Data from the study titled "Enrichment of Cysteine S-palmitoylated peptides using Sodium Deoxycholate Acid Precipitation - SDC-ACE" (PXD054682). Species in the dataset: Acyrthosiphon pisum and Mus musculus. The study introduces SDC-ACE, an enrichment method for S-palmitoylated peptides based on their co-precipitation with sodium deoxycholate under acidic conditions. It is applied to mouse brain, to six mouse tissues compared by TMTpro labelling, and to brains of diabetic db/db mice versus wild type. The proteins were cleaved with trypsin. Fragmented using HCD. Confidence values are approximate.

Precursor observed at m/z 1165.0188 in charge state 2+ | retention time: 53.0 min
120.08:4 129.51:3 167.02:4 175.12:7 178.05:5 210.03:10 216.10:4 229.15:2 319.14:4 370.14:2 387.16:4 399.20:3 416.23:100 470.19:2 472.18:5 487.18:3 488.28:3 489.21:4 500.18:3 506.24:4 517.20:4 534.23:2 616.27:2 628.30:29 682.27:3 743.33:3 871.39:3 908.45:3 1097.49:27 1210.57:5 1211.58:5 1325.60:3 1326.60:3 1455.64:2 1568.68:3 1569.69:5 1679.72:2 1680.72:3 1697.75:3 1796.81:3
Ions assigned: 120.08 [Imm-F] | 175.12 [y1+] | 216.10 [b2+] | 319.14 [NGF internal] | 370.14 [b4-NH3+] | 387.16 [b4+] | 399.20 [y4-NH3+] | 416.23 [y4+] | 470.19 [PEQD internal] | 487.18 [QNED internal] | 506.24 [a5+] | 517.20 [b5-NH3+] | 534.23 [b5+] | 616.27 [b6-NH3+] | 628.30 [y6+] | 682.27 [PEQDPD internal] | 743.33 [y7+] | 871.39 [y8+] | 1097.49 [y10+] | 1210.57 [y11+] | 1211.58 [y11+ isotope] | 1325.60 [y12+] | 1326.60 [y12+ isotope] | 1568.68 [y14+] | 1569.69 [b14-NH3+] | 1679.72 [y15-NH3+] | 1680.72 [y15-NH3+ isotope]
Best hit: TNNGFVQNEDIPEQDPDPGSR, probability 99%
Mods: none
Formula: C96H145N29O39
Monoisotopic mass: 2328.0254 Da
From protein: Amino acid transporter heavy chain SLC3A1 (Slc3a1, Q91WV7)
Position in protein: 20-40
Organism: Mus musculus
Order not fixed by the main ion series: T1-N2, N3-G4, V6-Q7, N8-E9, P12-E13, P16-D17, P18-S20